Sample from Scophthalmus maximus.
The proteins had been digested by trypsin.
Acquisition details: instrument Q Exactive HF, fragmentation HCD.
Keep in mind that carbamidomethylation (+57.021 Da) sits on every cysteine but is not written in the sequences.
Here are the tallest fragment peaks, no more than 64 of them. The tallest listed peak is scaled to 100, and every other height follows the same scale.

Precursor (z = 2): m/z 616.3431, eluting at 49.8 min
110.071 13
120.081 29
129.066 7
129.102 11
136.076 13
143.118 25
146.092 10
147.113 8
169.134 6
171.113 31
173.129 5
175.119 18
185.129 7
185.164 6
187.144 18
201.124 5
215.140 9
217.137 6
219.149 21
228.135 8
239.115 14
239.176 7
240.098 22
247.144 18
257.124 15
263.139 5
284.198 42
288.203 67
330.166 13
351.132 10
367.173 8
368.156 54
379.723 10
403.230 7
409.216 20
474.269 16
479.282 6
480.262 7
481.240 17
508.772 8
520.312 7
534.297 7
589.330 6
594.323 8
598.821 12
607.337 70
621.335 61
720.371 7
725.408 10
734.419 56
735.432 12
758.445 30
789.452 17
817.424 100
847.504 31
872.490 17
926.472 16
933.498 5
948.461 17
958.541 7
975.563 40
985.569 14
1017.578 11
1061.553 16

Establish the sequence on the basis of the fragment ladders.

The precursor ion (m/z 616.3431, charge 2+) has a neutral mass of 1230.672 Da.

y ladder, starting at 19.018 for water plus a proton, read from the C-terminus:
y1 175.119: +156.101 = R
y2 288.203: +113.084 = L/I
y3 403.230: +115.027 = D
y4 474.269: +71.039 = A
y5 621.335: +147.066 = F
y6 734.419: +113.084 = L/I
y7 847.504: +113.085 = L/I
y8 975.563: +128.059 = Q
Whole peptide (MH+) minus the last y ion: 256.12 = tentatively Q + Q

Result: <gap 256.12>QLLFADLR, incomplete where a mass is shown. L is written for L/I.

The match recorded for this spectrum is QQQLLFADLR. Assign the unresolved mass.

QQ accounts for the 256.12 gap (calc. 256.117).
The whole peptide comes to 1230.672 Da, against 1230.672 measured.

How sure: confident, 99%
Assignments:
F immonium 120.081
y1 175.119
b2-H2O 239.115
b2-NH3 240.098
b2 257.124
y2 288.203
b3-H2O 367.173
b3-NH3 368.156
y3 403.230
y4 474.269
y8-H2O²⁺ 479.282
b4-H2O 480.262
b4-NH3 481.240
b5-NH3 594.323
prec-H2O²⁺ 607.337
y5 621.335
y6 734.419
y7 847.504
b8-H2O 926.472
y8-NH3 958.541
y8 975.563